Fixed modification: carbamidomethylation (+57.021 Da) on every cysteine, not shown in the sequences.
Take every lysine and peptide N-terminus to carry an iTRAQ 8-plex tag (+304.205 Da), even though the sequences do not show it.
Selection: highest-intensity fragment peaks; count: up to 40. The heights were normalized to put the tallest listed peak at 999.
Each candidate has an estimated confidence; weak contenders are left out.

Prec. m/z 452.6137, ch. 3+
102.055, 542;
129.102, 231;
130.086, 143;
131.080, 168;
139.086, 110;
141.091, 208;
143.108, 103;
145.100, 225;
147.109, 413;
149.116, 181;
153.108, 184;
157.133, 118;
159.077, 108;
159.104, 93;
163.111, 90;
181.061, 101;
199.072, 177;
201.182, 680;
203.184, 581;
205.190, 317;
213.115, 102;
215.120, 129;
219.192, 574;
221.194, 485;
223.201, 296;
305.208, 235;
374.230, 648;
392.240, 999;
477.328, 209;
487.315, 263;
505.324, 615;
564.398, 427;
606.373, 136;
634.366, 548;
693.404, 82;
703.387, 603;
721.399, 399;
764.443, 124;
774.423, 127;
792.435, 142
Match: SLESALK [very strong, 98%]
Mods: only the fixed ones; Mass error: -6.5 ppm; Share of listed intensity explained: 46%; Bonds covered: 5 of 6; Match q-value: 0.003; Order taken from the database: L6-K7
Annotated peaks:
m/z 102.055: immonium E
m/z 305.208: tag ion
m/z 392.240: b1
m/z 477.328: a2
m/z 487.315: b2-H2O
m/z 505.324: b2
m/z 564.398: y2
m/z 606.373: a3
m/z 634.366: b3
m/z 693.404: a4
m/z 703.387: b4-H2O
m/z 721.399: b4
m/z 764.443: a5
m/z 774.423: b5-H2O
m/z 792.435: b5

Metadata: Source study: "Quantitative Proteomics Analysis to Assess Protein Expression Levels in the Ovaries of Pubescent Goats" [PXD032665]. Source organism: Capra hircus. Sample details: strain: Anhui white goat; material: ovary; itraq mix: prepubertal and pubertal ovaries. Proteolysis: trypsin. Run on Q Exactive HF.